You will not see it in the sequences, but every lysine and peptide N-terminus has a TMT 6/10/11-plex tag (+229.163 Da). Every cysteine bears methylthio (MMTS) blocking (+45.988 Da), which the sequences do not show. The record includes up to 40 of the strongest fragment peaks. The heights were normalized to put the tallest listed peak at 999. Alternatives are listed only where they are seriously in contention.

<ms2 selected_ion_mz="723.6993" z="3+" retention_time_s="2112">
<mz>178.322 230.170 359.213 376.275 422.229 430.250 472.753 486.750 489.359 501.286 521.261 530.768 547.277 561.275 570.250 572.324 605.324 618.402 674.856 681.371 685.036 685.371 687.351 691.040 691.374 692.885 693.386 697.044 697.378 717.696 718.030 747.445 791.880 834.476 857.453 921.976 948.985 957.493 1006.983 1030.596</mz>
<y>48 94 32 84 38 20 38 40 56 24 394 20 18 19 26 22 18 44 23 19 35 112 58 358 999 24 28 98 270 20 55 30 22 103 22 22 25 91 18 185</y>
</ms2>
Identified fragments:
230.170 whole tag
359.213 b1
376.275 y1
422.229 b6²⁺
430.250 b2
486.750 b7²⁺
489.359 y2
501.286 b3
521.261 b8-H3PO4²⁺
570.250 b8²⁺
572.324 b4
618.402 y3
687.351 b5
691.040 prec-H3PO4³⁺
692.885 y10-H3PO4²⁺
693.386 y10-H3PO4²⁺ M+1
717.696 prec-H2O³⁺
718.030 prec-NH3³⁺
747.445 y4
791.880 b13-H3PO4²⁺
834.476 y5
1030.596 y7
First choice: EAAADRES[+79.9663]PVSEEIK
How sure: 99%
Chemical formula: C83[13C]8H152N21[15N]2O35P
Share of listed intensity explained: 48%
Backbone bonds with an ion: 13 of 14
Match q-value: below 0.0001
Source protein: Lysosomal cholesterol signaling protein (Gpr155, A2AWR3)
Protein's organism: Mus musculus

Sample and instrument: The specimen is from Mus musculus. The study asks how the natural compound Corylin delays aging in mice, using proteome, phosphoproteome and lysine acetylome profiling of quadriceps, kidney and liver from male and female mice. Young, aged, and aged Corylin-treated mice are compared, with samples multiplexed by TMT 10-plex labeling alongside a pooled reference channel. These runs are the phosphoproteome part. Sample conditions: strain: C57BL/6J; material: quadriceps muscle; extract: TiO2 phosphopeptide enrichment (acetyl-lysine flow-through); sex: female; mixed groups: young, aged, aged + Corylin, pooled reference. The digesting enzyme was trypsin. The data come from Orbitrap Fusion Lumos.